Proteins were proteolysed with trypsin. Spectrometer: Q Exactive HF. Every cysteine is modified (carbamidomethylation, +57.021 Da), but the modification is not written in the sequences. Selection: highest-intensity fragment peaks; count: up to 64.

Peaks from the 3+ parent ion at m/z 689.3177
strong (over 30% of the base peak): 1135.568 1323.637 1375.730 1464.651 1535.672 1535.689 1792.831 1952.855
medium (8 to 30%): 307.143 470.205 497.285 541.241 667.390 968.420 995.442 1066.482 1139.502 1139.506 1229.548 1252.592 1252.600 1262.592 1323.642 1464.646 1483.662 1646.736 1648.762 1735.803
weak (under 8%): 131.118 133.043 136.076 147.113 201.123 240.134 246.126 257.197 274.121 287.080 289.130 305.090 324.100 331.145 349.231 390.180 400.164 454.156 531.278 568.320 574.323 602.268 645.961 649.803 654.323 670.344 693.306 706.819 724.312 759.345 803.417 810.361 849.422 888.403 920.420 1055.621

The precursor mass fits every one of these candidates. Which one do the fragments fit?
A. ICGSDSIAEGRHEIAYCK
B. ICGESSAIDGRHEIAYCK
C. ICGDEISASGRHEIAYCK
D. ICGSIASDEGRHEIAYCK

Best fit: D

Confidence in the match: 99%
Identified fragments: 133.043 [immonium C(cam)] | 136.076 [immonium Y] | 147.113 [y1+] | 201.123 [internal SI] | 246.126 [a2+] | 274.121 [b2+] | 287.080 [internal CGS-H2O] | 289.130 [y2-H2O+] | 305.090 [internal CGS] | 307.143 [y2+] | 324.100 [internal YC] | 331.145 [b3+] | 400.164 [b4-H2O+] | 470.205 [y3+] | 541.241 [y4+] | 654.323 [y5+] | 706.819 [b13++] | 724.312 [y12-NH3++] | 759.345 [y13-H2O++] | 888.403 [y16-NH3++] | 920.420 [y7+] | 968.420 [y17-NH3++] | 1262.592 [y10+] | 1464.651 [y12+] | 1535.689 [y13+] | 1648.762 [y14+] | 1735.803 [y15+] | 1792.831 [y16+] | 1952.855 [y17+]